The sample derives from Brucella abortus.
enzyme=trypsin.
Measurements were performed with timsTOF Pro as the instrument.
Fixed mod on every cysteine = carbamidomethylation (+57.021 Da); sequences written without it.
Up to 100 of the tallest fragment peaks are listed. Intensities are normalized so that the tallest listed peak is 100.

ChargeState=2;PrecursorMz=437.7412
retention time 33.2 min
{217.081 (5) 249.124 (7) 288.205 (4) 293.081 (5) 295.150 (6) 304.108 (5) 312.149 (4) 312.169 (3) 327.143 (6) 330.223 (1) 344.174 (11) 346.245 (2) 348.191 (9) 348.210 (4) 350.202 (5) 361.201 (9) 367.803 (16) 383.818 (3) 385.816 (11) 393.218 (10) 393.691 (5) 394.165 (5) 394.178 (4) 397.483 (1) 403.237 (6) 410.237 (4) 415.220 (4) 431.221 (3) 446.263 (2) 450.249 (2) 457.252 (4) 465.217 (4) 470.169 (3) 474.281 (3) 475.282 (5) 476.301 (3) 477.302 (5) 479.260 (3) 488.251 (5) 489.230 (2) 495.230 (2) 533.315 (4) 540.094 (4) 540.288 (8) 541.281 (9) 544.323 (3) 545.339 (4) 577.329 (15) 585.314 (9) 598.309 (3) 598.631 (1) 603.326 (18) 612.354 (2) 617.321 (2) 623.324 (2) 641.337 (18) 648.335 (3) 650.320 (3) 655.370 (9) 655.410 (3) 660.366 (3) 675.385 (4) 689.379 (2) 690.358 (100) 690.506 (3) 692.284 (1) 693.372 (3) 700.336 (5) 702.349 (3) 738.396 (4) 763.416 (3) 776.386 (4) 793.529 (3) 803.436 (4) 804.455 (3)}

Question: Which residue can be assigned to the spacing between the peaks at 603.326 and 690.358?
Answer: The spacing comes out at 87.032. That corresponds to serine (S), residue mass 87.032.

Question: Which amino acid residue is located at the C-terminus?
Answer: Arginine, written R.

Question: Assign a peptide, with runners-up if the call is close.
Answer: ALSELWR (99%)

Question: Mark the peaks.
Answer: 690.36: y5 | 603.33: y4 | 344.17: y2-NH3 | 393.22: y6-H2O++ | 361.20: y2 | 585.31: y4-H2O | 803.44: y6 | 457.25: y3-NH3 | 474.28: y3

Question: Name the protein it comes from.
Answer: (S)-2-haloacid dehalogenase (BruAb1_0587, Q57EG9), residues 34 to 40.

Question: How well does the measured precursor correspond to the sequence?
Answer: With a calculated m/z of 437.7427, the error comes to -3.4 ppm.

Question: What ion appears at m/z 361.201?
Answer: It is y2 at m/z 361.201: the last 2 residues (WR), charge 1+.